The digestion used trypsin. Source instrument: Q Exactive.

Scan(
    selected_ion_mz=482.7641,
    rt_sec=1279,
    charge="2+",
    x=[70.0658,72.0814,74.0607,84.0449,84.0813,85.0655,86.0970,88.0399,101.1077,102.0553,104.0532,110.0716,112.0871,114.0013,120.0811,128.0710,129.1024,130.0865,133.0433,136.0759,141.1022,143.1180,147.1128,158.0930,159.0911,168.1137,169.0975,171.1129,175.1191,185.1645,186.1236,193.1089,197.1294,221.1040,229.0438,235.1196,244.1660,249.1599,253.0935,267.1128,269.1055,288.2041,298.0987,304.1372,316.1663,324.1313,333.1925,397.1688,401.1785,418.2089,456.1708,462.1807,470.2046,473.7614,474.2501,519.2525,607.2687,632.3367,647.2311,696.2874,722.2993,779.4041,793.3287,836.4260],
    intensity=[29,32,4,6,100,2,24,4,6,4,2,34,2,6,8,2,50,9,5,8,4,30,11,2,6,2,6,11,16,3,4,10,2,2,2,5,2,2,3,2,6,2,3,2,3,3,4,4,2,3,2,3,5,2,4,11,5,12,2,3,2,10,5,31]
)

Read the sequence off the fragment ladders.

The precursor appears at m/z 482.7641 with charge 2+; its neutral mass is 963.514 Da.

y-ion series, C-terminus onward, starting at 19.018 (water plus a proton):
y1 175.1191: +156.1013 = R
y3 418.2089: +243.0898 = a gap that fits D + Q, or E + N, or G + W (order open)
y4 519.2525: +101.0436 = T
y5 632.3367: +113.0842 = L/I
y6 779.4041: +147.0674 = F
y7 836.4260: +57.0219 = G
Taking the last y ion from MH+ leaves 128.09 = K

b ions in order from the N-terminus, measured from a proton (1.007):
b2 186.1236: +185.1163 = a gap that fits G + K (order open)
b3 333.1925: +147.0689 = F

The steps fix KGFLT[243.0898 Da]R, where a mass stands for residues that they leave open. Mass does not tell L from I, so L stands for either.

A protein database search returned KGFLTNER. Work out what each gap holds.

243.0898 Da is NE, whose residues add up to 243.086.
Whole peptide: calculated 963.514 Da, measured 963.514.

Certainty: 99%
Peaks accounted for:
74.06: T immonium
84.04: E-18 immonium
84.08: K-17 immonium
86.10: L/I immonium
101.11: a1
102.06: E immonium
112.09: R-17 immonium
120.08: F immonium
158.09: y1-17
168.11: b2-18
169.10: b2-17
175.12: y1
186.12: b2
316.17: b3-17
333.19: b3
401.18: y3-17
418.21: y3
473.76: parent-18(2+)
474.25: parent-17(2+)
519.25: y4
632.34: y5
779.40: y6
836.43: y7